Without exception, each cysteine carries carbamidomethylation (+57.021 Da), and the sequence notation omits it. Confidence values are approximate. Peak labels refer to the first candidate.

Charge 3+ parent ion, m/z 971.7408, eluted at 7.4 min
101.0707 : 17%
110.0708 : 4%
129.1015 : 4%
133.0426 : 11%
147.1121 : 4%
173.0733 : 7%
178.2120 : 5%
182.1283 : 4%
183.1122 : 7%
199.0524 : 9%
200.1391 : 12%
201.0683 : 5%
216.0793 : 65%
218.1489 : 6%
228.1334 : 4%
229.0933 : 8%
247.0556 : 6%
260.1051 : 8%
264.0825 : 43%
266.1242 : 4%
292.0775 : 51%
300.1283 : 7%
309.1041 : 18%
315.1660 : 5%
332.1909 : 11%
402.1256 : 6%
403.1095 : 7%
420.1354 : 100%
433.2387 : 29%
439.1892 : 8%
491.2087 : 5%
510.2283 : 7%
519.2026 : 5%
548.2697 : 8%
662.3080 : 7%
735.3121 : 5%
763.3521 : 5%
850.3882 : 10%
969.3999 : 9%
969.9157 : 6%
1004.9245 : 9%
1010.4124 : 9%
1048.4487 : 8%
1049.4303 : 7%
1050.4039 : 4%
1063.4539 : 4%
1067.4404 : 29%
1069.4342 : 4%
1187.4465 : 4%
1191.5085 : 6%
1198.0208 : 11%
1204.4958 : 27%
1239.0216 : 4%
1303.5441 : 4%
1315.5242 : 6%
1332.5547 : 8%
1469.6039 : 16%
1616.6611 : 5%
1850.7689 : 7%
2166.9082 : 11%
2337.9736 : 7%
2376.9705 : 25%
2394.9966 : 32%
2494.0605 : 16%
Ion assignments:
m/z 420.1354: b(3)+
m/z 292.0775: b(2)+
m/z 264.0825: a(2)+
m/z 2394.9966: y(23)+
m/z 1067.4404: y(10)+
m/z 433.2387: y(4)+
m/z 1204.4958: y(11)+
m/z 2376.9705: y(23)-H2O+
m/z 101.0707: Imm-Q
m/z 2494.0605: y(24)+
m/z 1469.6039: y(13)+
m/z 200.1391: y(2)-H2O+
m/z 332.1909: y(3)+
m/z 1198.0208: y(23)++
m/z 2166.9082: y(20)+
m/z 133.0426: a(1)+
m/z 850.3882: y(8)+
m/z 1004.9245: y(18)++
m/z 969.3999: y(17)++
m/z 1010.4124: y(9)+
m/z 260.1051: internal MQ
m/z 548.2697: y(5)+
m/z 1048.4487: y(19)++
m/z 229.0933: internal GGN
m/z 1332.5547: y(12)+
m/z 662.3080: y(6)+
m/z 403.1095: b(3)-NH3+
m/z 300.1283: internal GGNA
m/z 1850.7689: y(16)+
m/z 1049.4303: y(10)-H2O+
m/z 2337.9736: y(22)+
m/z 1315.5242: y(12)-NH3+
m/z 402.1256: b(3)-H2O+
m/z 218.1489: y(2)+
m/z 763.3521: y(7)+
m/z 519.2026: b(4)+
m/z 735.3121: y(13)++
m/z 315.1660: y(3)-NH3+
m/z 1616.6611: y(14)+
m/z 491.2087: a(4)+
m/z 110.0708: Imm-H
m/z 266.1242: y(5)-NH3++
m/z 228.1334: internal QV
m/z 147.1121: y(1)+
m/z 1239.0216: y(24)-NH3++
m/z 129.1015: y(1)-H2O+
m/z 1050.4039: y(10)-NH3+
Best hit: CMQVGGNASASSFFHQHGCSTNDTNAK, probability 99%
Formula: C117H177N39O43S3
Error: -0.6 ppm
Intensity explained: 79%
Backbone bonds with an ion: 23 of 26

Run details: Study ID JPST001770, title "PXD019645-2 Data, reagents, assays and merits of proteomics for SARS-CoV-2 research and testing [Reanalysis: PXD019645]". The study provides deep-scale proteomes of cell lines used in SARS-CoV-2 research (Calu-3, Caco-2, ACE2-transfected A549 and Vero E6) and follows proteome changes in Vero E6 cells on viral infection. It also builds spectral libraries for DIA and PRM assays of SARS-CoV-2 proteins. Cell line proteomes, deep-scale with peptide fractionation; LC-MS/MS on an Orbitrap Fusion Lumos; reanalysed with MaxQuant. The peptides come from proteins digested with trypsin. The instrument was Orbitrap Fusion Lumos.